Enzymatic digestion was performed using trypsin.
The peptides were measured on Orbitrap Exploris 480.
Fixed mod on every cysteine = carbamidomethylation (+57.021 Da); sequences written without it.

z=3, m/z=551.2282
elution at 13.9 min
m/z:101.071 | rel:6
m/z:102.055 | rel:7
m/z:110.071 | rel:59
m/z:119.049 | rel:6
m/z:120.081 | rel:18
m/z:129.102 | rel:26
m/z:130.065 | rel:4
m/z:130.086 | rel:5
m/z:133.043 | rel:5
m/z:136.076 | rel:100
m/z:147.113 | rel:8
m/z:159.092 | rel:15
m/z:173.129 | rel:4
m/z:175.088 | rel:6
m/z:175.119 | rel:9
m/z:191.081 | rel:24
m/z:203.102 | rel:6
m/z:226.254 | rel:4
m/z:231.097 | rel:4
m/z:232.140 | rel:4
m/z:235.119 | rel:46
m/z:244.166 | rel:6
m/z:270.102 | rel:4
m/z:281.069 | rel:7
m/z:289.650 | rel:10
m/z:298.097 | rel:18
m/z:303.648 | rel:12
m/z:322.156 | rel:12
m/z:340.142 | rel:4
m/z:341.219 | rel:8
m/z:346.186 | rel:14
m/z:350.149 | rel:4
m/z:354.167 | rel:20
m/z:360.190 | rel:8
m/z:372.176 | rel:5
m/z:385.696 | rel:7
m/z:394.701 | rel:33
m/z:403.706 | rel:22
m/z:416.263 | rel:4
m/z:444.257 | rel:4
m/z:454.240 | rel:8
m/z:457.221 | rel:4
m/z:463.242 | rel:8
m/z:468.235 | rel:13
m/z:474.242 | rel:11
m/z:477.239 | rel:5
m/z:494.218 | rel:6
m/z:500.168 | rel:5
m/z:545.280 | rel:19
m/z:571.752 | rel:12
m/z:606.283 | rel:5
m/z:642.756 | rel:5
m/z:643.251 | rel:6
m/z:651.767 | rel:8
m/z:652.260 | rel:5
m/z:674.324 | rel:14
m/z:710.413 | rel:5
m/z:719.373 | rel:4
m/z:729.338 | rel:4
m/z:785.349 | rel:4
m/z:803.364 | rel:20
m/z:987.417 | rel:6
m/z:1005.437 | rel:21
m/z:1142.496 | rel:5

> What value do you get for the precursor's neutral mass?
1650.663 Da; that is (m/z − 1.00728) times 3.

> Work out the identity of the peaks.
imm Q (101.071) | imm E (102.055) | imm H (110.071) | imm C(cam) (133.043) | imm Y (136.076) | imm W (159.092) | y1 (175.119) | y2 (232.140) | internal CH-CO (270.102) | internal CH (298.097) | a2 (322.156) | internal HW(ox) (340.142) | y3 (346.186) | b2 (350.149) | y4 (474.242) | y8-H2O(2+) (494.218) | internal CHW(ox) (500.168) | y5 (545.280) | y9(2+) (571.752) | y10-H2O(2+) (642.756) | y10-NH3(2+) (643.251) | y10(2+) (651.767) | y6 (674.324) | y7-H2O (785.349) | y7 (803.364) | y8 (1005.437) | y9 (1142.496)

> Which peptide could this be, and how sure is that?
YWCHW(ox)EEAQNGR (prob. 90%)

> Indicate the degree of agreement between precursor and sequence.
The m/z should be 551.2284 in theory, so the error is -0.4 ppm.

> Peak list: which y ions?
y1, y2, y3, y4, y5, y6, y7, y8, y9 and y10.

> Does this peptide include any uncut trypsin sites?
Zero missed sites.

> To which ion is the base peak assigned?
m/z 136.076 = imm Y; the immonium ion of tyrosine.